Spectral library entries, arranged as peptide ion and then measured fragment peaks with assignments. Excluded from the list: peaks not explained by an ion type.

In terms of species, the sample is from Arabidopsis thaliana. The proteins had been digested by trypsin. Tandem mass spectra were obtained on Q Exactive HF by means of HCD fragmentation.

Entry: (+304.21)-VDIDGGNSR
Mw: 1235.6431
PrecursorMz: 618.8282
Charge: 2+
m_z: [490.24, 112.09, 175.12, 718.35, 305.21, 519.31, 747.42, 158.09, 404.28, 833.38, 245.12, 376.29, 473.21, 359.17, 262.15, 605.26, 861.47, 632.40]
rel_int: [100.0, 44.5, 40.5, 35.7, 20.6, 16.3, 12.8, 10.2, 8.4, 7.4, 5.4, 5.2, 4.9, 4.7, 4.5, 4.2, 4.0, 3.9]
annotation: ["y5", "Imm-R-NH3", "y1", "y7", "intact tag", "b2", "b4", "y1-NH3", "b1", "y8", "y2-NH3", "a1", "y5-NH3", "y3-NH3", "y2", "y6", "b6", "b3"]
Posterior probability: 0.99

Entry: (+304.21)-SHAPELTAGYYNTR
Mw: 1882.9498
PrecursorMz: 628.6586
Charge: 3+
m_z: [529.31, 600.34, 265.16, 227.10, 392.25, 945.44, 773.36, 844.40, 110.07, 199.11, 305.21, 413.72, 300.67, 1058.53, 136.08, 175.12, 501.31, 572.35, 1284.62, 340.19, 511.29, 1187.57, 553.27, 373.18, 716.34, 511.78, 349.20, 169.10, 256.15]
rel_int: [100.0, 93.0, 92.5, 89.0, 78.6, 72.9, 69.4, 61.8, 59.9, 56.4, 52.3, 45.4, 43.6, 37.4, 36.5, 30.2, 29.5, 28.8, 24.4, 22.7, 19.4, 19.0, 17.3, 11.9, 11.2, 10.8, 9.0, 8.7, 8.6]
annotation: ["b2", "b3", "b2(2+)", "int. PE", "b1", "y8", "y6", "y7", "Imm-H", "int. PE-CO", "intact tag", "b5(2+)", "b3(2+)", "y9", "Imm-Y", "y1", "a2", "a3", "y11", "int. PEL", "b2-H2O", "y10", "y4", "y3-NH3", "y5", "b7-H2O(2+)", "b4(2+)", "int. AP", "b2-H2O(2+)"]
Posterior probability: 0.99

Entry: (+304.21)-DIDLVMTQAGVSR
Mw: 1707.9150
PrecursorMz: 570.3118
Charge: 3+
m_z: [648.35, 761.43, 849.42, 718.38, 489.28, 418.24, 860.50, 104.05, 617.34, 420.24, 175.12, 533.32, 245.12, 831.41, 600.31, 733.44, 230.11, 262.15, 101.07, 158.09, 305.21, 948.49, 832.51, 233.10, 157.10, 215.08, 112.09, 361.22, 212.10, 599.33, 205.10, 472.25, 257.12, 991.54, 300.17, 301.15]
rel_int: [100.0, 58.5, 30.4, 29.3, 25.9, 19.6, 19.2, 16.1, 14.6, 14.1, 11.2, 8.9, 7.2, 7.1, 6.9, 6.9, 6.7, 5.4, 4.7, 4.6, 3.5, 3.2, 3.1, 3.1, 3.1, 3.1, 2.7, 2.5, 2.3, 2.3, 2.3, 2.2, 1.9, 1.9, 1.9, 1.7]
annotation: ["b3", "b4", "y8", "y7", "y5", "y4", "b5", "Imm-M", "y6", "b1", "y1", "b2", "y2-NH3", "y8-H2O", "y6-NH3", "a4", "int. TQ", "y2", "Imm-Q", "y1-NH3", "intact tag", "y9", "a5", "int. MT", "int. GV", "int. MT-H2O", "Imm-R-NH3", "y3", "int. TQ-H2O", "y6-H2O", "int. MT-CO", "y5-NH3", "int. QAG", "b6", "y6-H2O(2+)", "int. TQA"]
Posterior probability: 0.99

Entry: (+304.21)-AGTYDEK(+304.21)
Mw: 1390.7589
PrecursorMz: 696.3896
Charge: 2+
m_z: [812.41, 376.25, 580.36, 534.32, 451.32, 1016.53, 941.46, 433.27, 305.21, 858.45, 348.26]
rel_int: [100.0, 86.7, 72.6, 58.8, 52.6, 42.5, 42.4, 33.1, 32.8, 31.7, 25.5]
annotation: ["b5", "b1", "y2", "b3", "y1", "y6", "b6", "b2", "intact tag", "y4", "a1"]
Posterior probability: 0.98

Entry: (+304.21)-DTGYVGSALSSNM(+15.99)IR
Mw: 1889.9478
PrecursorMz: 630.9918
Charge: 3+
m_z: [741.37, 305.21, 136.08, 578.31, 659.35, 713.38, 772.43, 175.12, 723.35, 987.52, 572.32, 420.24, 836.43, 636.31, 840.44, 843.47, 966.49]
rel_int: [100.0, 86.4, 75.7, 60.7, 47.9, 28.1, 25.8, 25.2, 23.6, 15.8, 15.7, 11.1, 9.1, 9.0, 8.9, 7.8, 7.2]
annotation: ["b4", "intact tag", "Imm-Y", "b3", "y6-CH4SO", "a4", "y7-CH4SO", "y1", "y6", "y10-CH4SO", "y5-CH4SO", "b1", "y7", "y5", "b5", "y8-CH4SO", "b7-H2O"]
Posterior probability: 0.99